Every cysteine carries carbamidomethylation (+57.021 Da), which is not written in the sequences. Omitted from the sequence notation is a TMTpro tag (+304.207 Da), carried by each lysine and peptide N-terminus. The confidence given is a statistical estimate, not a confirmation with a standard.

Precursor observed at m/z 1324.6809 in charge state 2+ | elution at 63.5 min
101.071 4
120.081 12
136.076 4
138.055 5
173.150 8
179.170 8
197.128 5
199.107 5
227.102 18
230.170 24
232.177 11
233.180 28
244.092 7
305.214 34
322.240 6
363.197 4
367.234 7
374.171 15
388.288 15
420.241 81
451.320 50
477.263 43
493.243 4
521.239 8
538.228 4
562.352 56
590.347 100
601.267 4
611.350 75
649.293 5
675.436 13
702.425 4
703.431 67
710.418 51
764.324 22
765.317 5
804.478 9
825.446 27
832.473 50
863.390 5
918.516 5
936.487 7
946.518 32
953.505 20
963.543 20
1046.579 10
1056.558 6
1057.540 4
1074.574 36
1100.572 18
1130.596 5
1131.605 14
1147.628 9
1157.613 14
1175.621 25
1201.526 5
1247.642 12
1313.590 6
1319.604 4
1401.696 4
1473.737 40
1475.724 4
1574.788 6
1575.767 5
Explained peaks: 451.320 y1 +K, 611.350 y2 +C, 710.418 y3 +V, 825.446 y4 +D, 953.505 y5 +Q, 1100.572 y6 +F, 1247.642 y7 +F, 1473.737 y9 +PE, 1574.788 y10 +T, 420.241 b1 +D, 477.263 b2 +G, 590.347 b3 +L, 703.431 b4 +L, 832.473 b5 +E, 946.518 b6 +N, 1074.574 b7 +Q, 1175.621 b8 +T, 1056.558 b7-18, 1057.540 b7-17, 1157.613 b8-18, 562.352 a3, 675.436 a4, 804.478 a5, 918.516 a6, 1046.579 a7, 1147.628 a8, 199.107 TP internal, 227.102 PE internal, 244.092 EN internal, 374.171 PEF internal, 521.239 PEFF internal, 538.228 FFQD internal, 649.293 PEFFQ internal, 764.324 PEFFQD internal, 101.071 imm. Q, 120.081 imm. F, 305.214 tag ion
Peptide candidates:
1. DGLLENQTPEFFQDVCK	99%
Elemental formula: C105[13C]14H184N24[15N]4O37S
Error: +0.9 ppm
Share of listed intensity explained: 82%
Measured neutral mass: 2647.347 Da
Order not fixed by the main ion series: P9-E10

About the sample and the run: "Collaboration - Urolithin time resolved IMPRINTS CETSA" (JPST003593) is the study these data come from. The sample was obtained from Homo sapiens. Sample details: strain: HEK293; material: cells; fraction: 8. Proteins were cut into peptides with trypsin. Spectra were acquired by HCD fragmentation; the instrument was Q Exactive.